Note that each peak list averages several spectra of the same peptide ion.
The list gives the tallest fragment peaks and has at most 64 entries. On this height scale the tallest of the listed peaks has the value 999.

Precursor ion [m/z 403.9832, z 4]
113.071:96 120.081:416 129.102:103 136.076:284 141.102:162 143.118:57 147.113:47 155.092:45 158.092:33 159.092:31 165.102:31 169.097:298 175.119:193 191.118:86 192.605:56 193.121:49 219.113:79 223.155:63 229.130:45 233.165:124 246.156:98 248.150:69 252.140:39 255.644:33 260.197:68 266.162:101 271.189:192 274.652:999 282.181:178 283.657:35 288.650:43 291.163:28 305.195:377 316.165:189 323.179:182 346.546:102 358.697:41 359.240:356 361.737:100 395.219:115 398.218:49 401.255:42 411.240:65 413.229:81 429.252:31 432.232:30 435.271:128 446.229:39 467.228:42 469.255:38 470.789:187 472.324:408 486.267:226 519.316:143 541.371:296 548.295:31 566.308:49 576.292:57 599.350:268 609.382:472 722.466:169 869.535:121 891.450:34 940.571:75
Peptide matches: {"HKFYPAFIHILAR": "high, 99%"}
Monoisotopic mass: 1611.9038 Da
Matched intensity: 60%
Peak assignments:
113.071 96 ?
120.081 416 immonium F
129.102 103 ?
136.076 284 immonium Y
141.102 162 PA-CO internal
143.118 57 ?
147.113 47 ?
155.092 45 ?
158.092 33 y1-NH3
159.092 31 ?
165.102 31 ?
169.097 298 PA internal
175.119 193 y1
191.118 86 AF-CO internal
192.605 56 ?
193.121 49 ?
219.113 79 AF internal
223.155 63 ?
229.130 45 y2-NH3
233.165 124 ?
246.156 98 y2
248.150 69 b2-H2O
252.140 39 ?
255.644 33 ?
260.197 68 ?
266.162 101 b2
271.189 192 ?
274.652 999 ?
282.181 178 ?
283.657 35 ?
288.650 43 b4^2+
291.163 28 ?
305.195 377 y5^2+
316.165 189 PAF internal
323.179 182 ?
346.546 102 y9^3+
358.697 41 ?
359.240 356 y3
361.737 100 y6^2+
395.219 115 b3-H2O
398.218 49 FIH internal
401.255 42 ?
411.240 65 ?
413.229 81 b3
429.252 31 PAFI internal
432.232 30 ?
435.271 128 y7^2+
446.229 39 b7^2+
467.228 42 ?
469.255 38 AFIH internal
470.789 187 y8^2+
472.324 408 y4
486.267 226 ?
519.316 143 y9^2+
541.371 296 ?
548.295 31 a4
566.308 49 PAFIH internal
576.292 57 b4
599.350 268 ?
609.382 472 y5
722.466 169 y6
869.535 121 y7
891.450 34 b7
940.571 75 y8

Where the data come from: In terms of species, the sample is from Escherichia coli. These are HCD spectra.